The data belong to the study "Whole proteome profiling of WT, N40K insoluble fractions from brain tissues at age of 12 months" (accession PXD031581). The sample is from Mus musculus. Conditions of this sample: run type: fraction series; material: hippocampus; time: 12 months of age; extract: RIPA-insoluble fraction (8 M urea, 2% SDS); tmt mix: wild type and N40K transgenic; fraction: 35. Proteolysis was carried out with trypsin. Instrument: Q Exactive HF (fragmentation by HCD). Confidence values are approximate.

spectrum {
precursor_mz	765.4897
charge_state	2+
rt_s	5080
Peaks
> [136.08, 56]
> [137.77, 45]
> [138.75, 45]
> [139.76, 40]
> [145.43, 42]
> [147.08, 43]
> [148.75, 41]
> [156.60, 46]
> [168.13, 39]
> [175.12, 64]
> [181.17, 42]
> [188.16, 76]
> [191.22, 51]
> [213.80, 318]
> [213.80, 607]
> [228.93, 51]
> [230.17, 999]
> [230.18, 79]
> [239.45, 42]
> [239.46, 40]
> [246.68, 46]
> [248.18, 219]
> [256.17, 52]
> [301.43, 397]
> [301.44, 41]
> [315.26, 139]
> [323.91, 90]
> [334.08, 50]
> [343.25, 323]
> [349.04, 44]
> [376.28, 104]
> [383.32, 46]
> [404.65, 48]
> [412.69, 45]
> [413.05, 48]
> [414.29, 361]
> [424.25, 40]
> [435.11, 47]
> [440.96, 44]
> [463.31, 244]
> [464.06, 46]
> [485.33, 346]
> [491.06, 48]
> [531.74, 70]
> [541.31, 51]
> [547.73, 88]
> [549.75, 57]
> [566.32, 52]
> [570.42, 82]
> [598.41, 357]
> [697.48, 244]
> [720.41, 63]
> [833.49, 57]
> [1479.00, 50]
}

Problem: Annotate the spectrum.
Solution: 376.28 = y1 +K(tmt), 463.31 = y2 +S, 720.41 = y4 +QE, 833.49 = y5 +L, 343.25 = b1 +(tmt)-L, 414.29 = b2 +A, 485.33 = b3 +A, 598.41 = b4 +L, 697.48 = b5 +V, 315.26 = a1, 570.42 = a4, 256.17 = internal AAL, 230.17 = intact tag

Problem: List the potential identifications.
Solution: (tmt)-LAALVLQESK(tmt)
Confidence: high, 99%

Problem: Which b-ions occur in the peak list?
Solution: b1, b2, b3, b4 and b5.

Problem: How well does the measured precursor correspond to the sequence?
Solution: Calc. m/z 765.4870, error +3.5 ppm.

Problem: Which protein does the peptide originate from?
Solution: FERM domain-containing protein 4B (Frmd4b, Q920B0), residues 180 to 189.

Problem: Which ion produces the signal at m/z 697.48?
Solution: m/z 697.48 is identified as b5, representing the first 5 residues (LAALV), charge 1+.